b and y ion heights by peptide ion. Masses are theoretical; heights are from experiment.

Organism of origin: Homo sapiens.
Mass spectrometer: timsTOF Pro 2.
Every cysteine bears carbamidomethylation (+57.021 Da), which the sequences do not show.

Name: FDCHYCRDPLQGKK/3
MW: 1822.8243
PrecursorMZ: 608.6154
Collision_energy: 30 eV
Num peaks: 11
423.133 89 b3
577.711 100 b8^2
632.827 41 y10^2
670.425 82 y6
701.356 95 y11^2
746.808 59 b11^2
781.372 65 y12^2
838.885 17 y13^2
839.367 55 b13^2
883.286 44 b6
1154.414 44 b8

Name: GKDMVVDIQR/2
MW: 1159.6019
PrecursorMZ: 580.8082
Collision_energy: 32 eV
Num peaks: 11
301.151 29 b3
303.178 31 y2
416.262 35 y3
432.191 18 b4
531.260 14 b5
531.289 25 y4
630.357 100 y5
729.425 43 y6
860.466 23 y7
975.493 48 y8
986.498 3 b9

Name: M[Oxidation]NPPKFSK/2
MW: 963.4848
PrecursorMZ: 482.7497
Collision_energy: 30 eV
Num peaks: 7
234.145 46 y2
262.086 89 b2
359.138 36 b3
381.213 33 y3
509.308 100 y4
606.361 71 y5
703.414 72 y6